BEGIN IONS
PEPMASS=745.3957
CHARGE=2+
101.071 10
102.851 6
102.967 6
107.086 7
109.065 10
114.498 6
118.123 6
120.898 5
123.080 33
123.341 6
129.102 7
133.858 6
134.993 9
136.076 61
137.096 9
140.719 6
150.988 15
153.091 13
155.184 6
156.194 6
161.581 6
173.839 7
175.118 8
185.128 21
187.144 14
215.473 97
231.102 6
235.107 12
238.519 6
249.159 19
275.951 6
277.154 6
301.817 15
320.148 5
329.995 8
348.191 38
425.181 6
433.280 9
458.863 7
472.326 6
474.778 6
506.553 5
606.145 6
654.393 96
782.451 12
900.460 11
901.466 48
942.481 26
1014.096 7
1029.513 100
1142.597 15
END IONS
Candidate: IAYISC[Carbamidomethyl]QPPTLAR [firm, 99%]
Elemental formula: C66H108N18O19S | Monoisotopic mass: 1488.7759 Da | Precursor mass error: +0.6 ppm | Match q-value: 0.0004 | From protein: Uncharacterized RNA methyltransferase sll1967 (sll1967, P73374) | Precursor neutral mass: 1488.777 Da
Matched peaks:
101.071: Q immonium
136.076: Y immonium
175.118: y1+
185.128: b2+
235.107: internal AY
249.159: internal YI-CO
277.154: internal YI
348.191: b3+
654.393: y6+
782.451: y7+
942.481: y8+
1029.513: y9+
1142.597: y10+

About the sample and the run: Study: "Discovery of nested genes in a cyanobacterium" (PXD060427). Species: Synechocystis sp. PCC 6803. Conditions of this sample: strain: PCC 6803; material: cells; genotype: wild type with plasmid pVZ322S expressing Chr1_116115-3xFLAG; treatment: bait: Chr1_116115-3xFLAG; time: 24 h after rhamnose induction; medium: CD medium (high-density cultivation); extract: anti-FLAG co-immunoprecipitation eluate. The proteins had been digested by trypsin. Data were collected on Q Exactive HF. Fragment peaks have been charge-reduced to 1+ wherever their charge could be determined.